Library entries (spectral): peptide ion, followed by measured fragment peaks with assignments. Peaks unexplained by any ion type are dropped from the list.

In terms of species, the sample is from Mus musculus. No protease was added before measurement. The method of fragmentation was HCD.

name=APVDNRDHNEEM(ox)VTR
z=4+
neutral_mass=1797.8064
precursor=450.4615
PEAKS
MZ 110.072 intensity 23 id immonium H
MZ 141.103 intensity 51 id a2
MZ 169.098 intensity 36 id b2
MZ 175.119 intensity 37 id y1
MZ 276.167 intensity 65 id y2
MZ 312.156 intensity 46 id int(PVD)
MZ 375.236 intensity 78 id y3
MZ 432.701 intensity 47 id y14^4
MZ 432.952 intensity 35 id y14^4 13C
MZ 458.273 intensity 45 id y4-CH4SO
MZ 472.883 intensity 30 id y11^3
MZ 522.271 intensity 36 id y4
MZ 544.248 intensity 68 id y13^3
MZ 576.598 intensity 100 id y14^3
MZ 587.316 intensity 29 id y5-CH4SO
MZ 651.314 intensity 24 id y5
MZ 734.334 intensity 31 id y12-CH4SO^2
MZ 766.332 intensity 31 id y12^2
P(correct): 99%